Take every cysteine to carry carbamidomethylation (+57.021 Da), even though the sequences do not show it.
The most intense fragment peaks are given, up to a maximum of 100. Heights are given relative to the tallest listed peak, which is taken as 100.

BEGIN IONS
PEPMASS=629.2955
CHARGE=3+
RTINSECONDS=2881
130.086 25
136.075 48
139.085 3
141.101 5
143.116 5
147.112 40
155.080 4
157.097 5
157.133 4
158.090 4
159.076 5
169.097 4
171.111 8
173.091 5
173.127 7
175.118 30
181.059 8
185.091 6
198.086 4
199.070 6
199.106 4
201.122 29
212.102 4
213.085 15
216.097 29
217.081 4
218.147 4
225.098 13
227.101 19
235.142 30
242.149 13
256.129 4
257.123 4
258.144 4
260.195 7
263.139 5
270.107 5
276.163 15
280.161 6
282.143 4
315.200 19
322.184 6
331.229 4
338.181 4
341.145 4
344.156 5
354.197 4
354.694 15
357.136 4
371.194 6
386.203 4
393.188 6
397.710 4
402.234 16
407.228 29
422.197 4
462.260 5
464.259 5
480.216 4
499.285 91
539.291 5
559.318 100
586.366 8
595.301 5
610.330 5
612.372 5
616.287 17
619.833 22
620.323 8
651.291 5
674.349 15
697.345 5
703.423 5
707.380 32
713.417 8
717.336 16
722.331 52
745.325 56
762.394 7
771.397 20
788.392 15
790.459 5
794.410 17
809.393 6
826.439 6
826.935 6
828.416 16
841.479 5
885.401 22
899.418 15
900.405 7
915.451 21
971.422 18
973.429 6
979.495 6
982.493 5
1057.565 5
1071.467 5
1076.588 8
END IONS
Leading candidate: LRDACEPESGPDPSTVR
Posterior probability: 0.99
Formula: C76H124N24O30S
Explained intensity: 27%
Cleavages seen: 9 of 16
Species: Mus musculus
Explained peaks: y1-17 at 158.090; y1 at 175.118; internal-GPD at 270.107; y5^2+ at 280.161; internal-SGPD at 357.136; y7^2+ at 386.203; y4 at 462.260; y5 at 559.318; b5 at 616.287; y6 at 674.349; a6 at 717.336; b6 at 745.325; y7 at 771.397; y8 at 828.416; y9 at 915.451; b8 at 971.422
Looks chimeric with: SQQQLHSPALSPAHSPAK (3+), giving y1 at 147.112; b2 at 216.097; y2 at 218.147; y3 at 315.200; b3 at 344.156; y4 at 402.234; y5 at 539.291; y6 at 610.330; y7 at 707.380; y8 at 794.410; b7 at 809.393

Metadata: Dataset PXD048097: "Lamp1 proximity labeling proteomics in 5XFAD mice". The analysed material came from Mus musculus. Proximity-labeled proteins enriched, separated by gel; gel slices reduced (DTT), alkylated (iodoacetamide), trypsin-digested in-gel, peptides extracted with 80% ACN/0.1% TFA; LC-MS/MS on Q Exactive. Peptides were produced with trypsin as the protease. Recorded with HCD fragmentation (instrument: Q Exactive).